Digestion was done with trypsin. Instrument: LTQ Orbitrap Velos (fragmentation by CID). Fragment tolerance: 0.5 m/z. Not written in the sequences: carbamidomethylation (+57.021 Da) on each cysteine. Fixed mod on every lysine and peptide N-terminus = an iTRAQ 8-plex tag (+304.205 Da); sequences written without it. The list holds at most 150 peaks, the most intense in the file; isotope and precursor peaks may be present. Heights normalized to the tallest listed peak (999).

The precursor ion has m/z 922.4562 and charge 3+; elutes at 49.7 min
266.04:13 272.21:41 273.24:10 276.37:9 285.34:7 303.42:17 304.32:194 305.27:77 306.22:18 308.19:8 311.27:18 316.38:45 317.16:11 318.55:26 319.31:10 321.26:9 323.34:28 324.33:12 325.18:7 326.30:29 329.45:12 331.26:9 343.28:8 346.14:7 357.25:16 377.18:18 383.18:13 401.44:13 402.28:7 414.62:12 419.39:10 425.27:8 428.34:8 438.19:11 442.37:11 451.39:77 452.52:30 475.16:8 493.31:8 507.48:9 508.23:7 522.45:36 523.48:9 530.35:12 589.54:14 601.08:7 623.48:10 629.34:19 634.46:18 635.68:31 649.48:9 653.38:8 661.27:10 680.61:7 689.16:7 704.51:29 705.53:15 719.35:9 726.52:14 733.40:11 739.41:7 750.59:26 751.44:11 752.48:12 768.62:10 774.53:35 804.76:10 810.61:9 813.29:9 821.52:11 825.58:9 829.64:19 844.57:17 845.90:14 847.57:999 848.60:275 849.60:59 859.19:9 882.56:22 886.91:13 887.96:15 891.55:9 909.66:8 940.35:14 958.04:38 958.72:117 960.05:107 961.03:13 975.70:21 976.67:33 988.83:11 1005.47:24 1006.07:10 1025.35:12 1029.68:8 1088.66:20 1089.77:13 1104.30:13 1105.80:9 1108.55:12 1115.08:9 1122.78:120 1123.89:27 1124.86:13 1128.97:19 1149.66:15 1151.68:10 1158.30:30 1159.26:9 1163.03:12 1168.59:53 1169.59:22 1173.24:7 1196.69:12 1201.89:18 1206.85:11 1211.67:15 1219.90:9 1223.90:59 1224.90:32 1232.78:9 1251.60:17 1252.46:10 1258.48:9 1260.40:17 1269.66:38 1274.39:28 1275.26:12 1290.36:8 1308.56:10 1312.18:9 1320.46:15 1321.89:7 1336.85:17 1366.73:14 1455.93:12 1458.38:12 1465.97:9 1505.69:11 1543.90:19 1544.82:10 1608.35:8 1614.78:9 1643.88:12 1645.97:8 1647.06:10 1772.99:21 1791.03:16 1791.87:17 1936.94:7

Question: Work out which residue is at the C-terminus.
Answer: Lysine (K)

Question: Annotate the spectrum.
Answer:
m/z 451.39: y1
m/z 522.45: y2
m/z 318.55: y3^2
m/z 750.59: y4
m/z 847.57: y5
m/z 975.70: y6
m/z 1223.90: y8
m/z 704.51: b3
m/z 1005.47: b6
m/z 1168.59: b7
m/z 1269.66: b8
m/z 960.05: b13^2
m/z 1158.30: b17^2
m/z 958.72: y6-NH3
m/z 1122.78: y7 or b16^2
m/z 452.52: y1 13C
m/z 523.48: y2 13C
m/z 705.53: b3 13C
m/z 751.44: y4 13C
m/z 848.60: y5 13C
m/z 1169.59: b7 13C
m/z 1224.90: y8 13C

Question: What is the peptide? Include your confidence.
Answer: HFDGEDYTCITFQPDLAK
Chance of being right: 0.99

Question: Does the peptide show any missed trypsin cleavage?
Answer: Missed sites: 0.

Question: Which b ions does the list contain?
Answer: b3, b6, b7, b8, b13 and b17.

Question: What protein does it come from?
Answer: DNA topoisomerase 2 (Top2b, A0A8I5Y7L4, Rattus norvegicus), residues 217 to 234; the same sequence is also encoded elsewhere (other genes: 1).

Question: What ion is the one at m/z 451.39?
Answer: Ion y1 is the peak at m/z 451.39: the last residue (K), charge 1+.